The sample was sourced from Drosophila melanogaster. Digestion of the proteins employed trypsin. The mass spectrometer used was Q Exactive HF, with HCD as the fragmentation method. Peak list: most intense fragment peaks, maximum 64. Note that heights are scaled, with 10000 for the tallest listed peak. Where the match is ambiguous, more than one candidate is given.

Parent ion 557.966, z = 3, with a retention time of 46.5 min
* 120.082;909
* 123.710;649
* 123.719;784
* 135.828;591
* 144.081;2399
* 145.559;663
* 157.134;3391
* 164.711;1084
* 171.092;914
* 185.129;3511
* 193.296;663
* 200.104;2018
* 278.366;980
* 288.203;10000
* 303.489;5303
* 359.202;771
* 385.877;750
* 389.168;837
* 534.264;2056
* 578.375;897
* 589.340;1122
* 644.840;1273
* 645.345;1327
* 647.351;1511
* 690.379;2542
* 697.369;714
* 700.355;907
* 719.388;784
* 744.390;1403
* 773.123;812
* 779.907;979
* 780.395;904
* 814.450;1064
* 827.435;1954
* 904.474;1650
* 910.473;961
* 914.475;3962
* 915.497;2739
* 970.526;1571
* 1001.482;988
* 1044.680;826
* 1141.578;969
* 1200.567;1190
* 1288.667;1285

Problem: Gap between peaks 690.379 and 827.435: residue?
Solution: With a residue mass of 137.059, histidine (H) matches the gap of 137.056.

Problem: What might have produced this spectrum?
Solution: LAAQFNLSHTVSDIR [confident, 99%]

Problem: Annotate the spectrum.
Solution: y2 = 288.203, y5 = 589.340, y6 = 690.379, y7 = 827.435, y8 = 914.475, y10 = 1141.578, y11 = 1288.667, y11(2+) = 644.840, y13(2+) = 744.390, y14(2+) = 779.907, b2 = 185.129, b6 = 645.345, y12-17(2+) = 700.355, a2 = 157.134, int(AQ) = 200.104, immonium F = 120.082